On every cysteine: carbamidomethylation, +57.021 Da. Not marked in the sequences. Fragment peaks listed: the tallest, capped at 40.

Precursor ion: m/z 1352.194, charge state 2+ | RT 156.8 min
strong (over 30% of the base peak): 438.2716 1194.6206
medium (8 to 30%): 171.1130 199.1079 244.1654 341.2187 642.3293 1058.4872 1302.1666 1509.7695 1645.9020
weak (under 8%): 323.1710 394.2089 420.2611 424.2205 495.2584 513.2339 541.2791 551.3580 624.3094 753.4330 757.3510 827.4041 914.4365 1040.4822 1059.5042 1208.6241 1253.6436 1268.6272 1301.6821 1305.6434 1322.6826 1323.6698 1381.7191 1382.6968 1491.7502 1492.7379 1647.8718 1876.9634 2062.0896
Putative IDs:
  TPPQAFGGASGSPLLQPQTDAMLPPPK, high, 99%
Calculated mass: 2702.3738 Da
Bond coverage: 16 of 26
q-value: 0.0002
Annotation:
- y2, 244.1654
- y3, 341.2187
- y4, 438.2716
- y5, 551.3580
- y7, 753.4330
- y11, 1194.6206
- y12, 1322.6826
- y15, 1645.9020
- y21, 2062.0896
- y26 2+, 1301.6821
- b2, 199.1079
- b4, 424.2205
- b5, 495.2584
- b6, 642.3293
- b9, 827.4041
- b10, 914.4365
- b12, 1058.4872
- b14, 1268.6272
- b15, 1381.7191
- b16, 1509.7695
- y4-H2O, 420.2611
- y12-NH3, 1305.6434
- b6-H2O, 624.3094
- b12-H2O, 1040.4822
- b16-H2O, 1491.7502
- b16-NH3, 1492.7379
- a2, 171.1130
- PPQ internal, 323.1710
- PPQA internal, 394.2089
- PQTDA internal, 513.2339
- PPQAF internal, 541.2791

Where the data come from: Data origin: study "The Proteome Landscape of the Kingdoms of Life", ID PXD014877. A survey of the proteomes of about 100 taxonomically diverse organisms from all kingdoms of life (bacteria, archaea, protists, fungi, plants, animals), measured with one standardized workflow using a microstructured chromatography column. Eukaryotic digests were split into 8 high-pH reversed-phase fractions, while prokaryotes were measured as single runs. The data are used to compare proteome composition across species and to train peptide property prediction. Experimental condition: organism: Gallus gallus; fraction: high-pH fraction 7. Proteins were proteolysed with trypsin. Spectra were acquired by HCD fragmentation; the instrument was Q Exactive.